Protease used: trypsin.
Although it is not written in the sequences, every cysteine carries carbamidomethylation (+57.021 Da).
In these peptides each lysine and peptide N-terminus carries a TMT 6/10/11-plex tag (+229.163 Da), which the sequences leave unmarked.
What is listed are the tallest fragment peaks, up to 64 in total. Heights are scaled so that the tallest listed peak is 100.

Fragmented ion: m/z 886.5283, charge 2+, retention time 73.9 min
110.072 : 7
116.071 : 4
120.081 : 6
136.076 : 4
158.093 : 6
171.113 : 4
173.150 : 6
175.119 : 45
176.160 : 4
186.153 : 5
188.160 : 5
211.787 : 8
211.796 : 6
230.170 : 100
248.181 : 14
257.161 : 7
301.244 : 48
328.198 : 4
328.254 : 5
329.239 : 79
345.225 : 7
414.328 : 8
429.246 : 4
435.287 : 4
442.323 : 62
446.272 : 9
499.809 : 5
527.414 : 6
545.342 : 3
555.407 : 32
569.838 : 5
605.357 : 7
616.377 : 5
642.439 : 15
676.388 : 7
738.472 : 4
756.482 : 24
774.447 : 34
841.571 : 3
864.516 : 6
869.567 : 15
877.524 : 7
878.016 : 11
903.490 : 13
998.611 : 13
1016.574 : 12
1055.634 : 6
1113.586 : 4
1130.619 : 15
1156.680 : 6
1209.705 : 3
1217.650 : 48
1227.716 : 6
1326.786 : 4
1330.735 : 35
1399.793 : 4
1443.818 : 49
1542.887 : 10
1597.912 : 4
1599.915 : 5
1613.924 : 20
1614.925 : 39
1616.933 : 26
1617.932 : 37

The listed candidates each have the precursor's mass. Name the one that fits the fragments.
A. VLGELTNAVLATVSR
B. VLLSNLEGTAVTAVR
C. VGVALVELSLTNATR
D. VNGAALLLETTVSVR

Final answer: B, VLLSNLEGTAVTAVR. Matched b and y ions stand at 6 for A, 23 for B, 4 for C and 4 for D.

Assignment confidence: 99%
Peak annotations: y1-NH3 158.093, internal AV 171.113, y1 175.119, tag ion 230.170, y2-NH3 257.161, a1 301.244, y3-NH3 328.198, b1 329.239, y3 345.225, a2 414.328, y4-NH3 429.246, b2 442.323, y4 446.272, a3 527.414, y5 545.342, b3 555.407, y6 616.377, b4 642.439, b5-H2O 738.472, b5 756.482, y8 774.447, a6 841.571, b6 869.567, precursor-H2O(2+) 877.524, precursor-NH3(2+) 878.016, y9 903.490, b7 998.611, y10 1016.574, b8 1055.634, y11-NH3 1113.586, y11 1130.619, b9 1156.680, b10-H2O 1209.705, y12 1217.650, b10 1227.716, b11 1326.786, y13 1330.735, y14 1443.818